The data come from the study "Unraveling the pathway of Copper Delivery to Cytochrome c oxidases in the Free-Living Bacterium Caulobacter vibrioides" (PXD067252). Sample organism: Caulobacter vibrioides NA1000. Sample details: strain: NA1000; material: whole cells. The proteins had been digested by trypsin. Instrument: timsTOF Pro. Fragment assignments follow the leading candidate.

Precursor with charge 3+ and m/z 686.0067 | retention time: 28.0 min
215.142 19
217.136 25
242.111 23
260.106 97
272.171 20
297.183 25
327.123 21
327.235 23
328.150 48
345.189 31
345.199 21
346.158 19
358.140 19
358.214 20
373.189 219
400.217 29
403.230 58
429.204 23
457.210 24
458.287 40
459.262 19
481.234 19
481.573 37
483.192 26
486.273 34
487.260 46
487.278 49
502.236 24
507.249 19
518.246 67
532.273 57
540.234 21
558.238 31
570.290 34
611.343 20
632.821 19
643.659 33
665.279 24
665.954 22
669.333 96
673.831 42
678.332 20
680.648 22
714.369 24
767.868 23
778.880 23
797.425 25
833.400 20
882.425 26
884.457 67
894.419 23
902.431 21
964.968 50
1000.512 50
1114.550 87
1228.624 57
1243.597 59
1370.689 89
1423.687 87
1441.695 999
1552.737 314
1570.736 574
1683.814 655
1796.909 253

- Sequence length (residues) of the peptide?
  18 residues.

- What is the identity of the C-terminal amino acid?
  R = arginine.

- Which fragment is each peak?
  y3: 403.23
y4: 532.27
y5: 669.33
y6: 797.43
y7: 884.46
y8++: 507.25
y9: 1114.55
y10: 1243.60
y12: 1441.70
y13: 1570.74
y14: 1683.81
y15: 1796.91
b3: 260.11
b4: 373.19
b5: 486.27
y12-H2O: 1423.69
y13-H2O: 1552.74
y14-H2O++: 833.40
internal EPT: 328.15
internal MLI: 358.21
internal MLIE: 487.26
internal PTETE: 558.24

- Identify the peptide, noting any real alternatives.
  GAMLIEPTETESKHELDR, firm

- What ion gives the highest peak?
  At m/z 1441.695 the ion is y12, which denotes the last 12 residues (PTETESKHELDR), charge 1+.

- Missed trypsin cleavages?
  Count: 1. Location: after K13.